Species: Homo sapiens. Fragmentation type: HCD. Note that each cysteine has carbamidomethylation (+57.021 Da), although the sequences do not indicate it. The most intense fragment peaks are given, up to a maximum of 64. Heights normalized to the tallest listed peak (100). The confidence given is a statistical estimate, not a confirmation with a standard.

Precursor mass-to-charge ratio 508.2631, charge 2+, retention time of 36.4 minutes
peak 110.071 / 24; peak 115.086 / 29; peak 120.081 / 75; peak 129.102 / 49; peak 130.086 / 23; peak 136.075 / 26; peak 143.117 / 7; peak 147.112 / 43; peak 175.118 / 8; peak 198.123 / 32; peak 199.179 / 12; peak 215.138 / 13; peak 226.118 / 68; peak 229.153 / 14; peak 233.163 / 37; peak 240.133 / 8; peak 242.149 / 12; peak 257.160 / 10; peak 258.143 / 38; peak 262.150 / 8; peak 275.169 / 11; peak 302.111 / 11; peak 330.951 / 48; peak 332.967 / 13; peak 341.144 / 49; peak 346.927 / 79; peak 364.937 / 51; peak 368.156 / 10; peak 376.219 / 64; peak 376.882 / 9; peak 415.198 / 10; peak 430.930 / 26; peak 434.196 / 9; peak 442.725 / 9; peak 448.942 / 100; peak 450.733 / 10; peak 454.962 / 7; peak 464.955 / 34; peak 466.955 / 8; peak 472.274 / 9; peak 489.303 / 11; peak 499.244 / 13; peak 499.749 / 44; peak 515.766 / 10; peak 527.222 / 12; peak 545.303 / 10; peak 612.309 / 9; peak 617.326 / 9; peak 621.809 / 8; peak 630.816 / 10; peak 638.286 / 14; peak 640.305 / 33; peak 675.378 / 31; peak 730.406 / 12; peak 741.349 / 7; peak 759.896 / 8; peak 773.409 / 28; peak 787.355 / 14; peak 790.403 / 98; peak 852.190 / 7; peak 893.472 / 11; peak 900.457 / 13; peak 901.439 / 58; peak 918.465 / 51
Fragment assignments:
ion	m/z
y1	147.112
y2	275.169
y3	376.219
y4	489.303
y5	675.378
y6	790.403
y7	918.465
b2	226.118
b3	341.144
b4	527.222
b5	640.305
b6	741.349
y1-H2O	129.102
y1-NH3	130.086
y2-H2O	257.160
y2-NH3	258.143
y4-NH3	472.274
y7-H2O	900.457
y7-NH3	901.439
y7-H2O++	450.733
a2	198.123
a5	612.309
precursor-NH3++	499.749
internal LT	215.138
internal DW	302.111
internal DWL	415.198
Putative peptide: PQDWLTQK
Confidence in the match: 0.99
Could also be: none
Elemental formula: C46H70N12O14; Protein match: Nuclear receptor coactivator 4 (NCOA4, Q13772); Measured neutral mass: 1014.512 Da; Residues the ladder does not order: none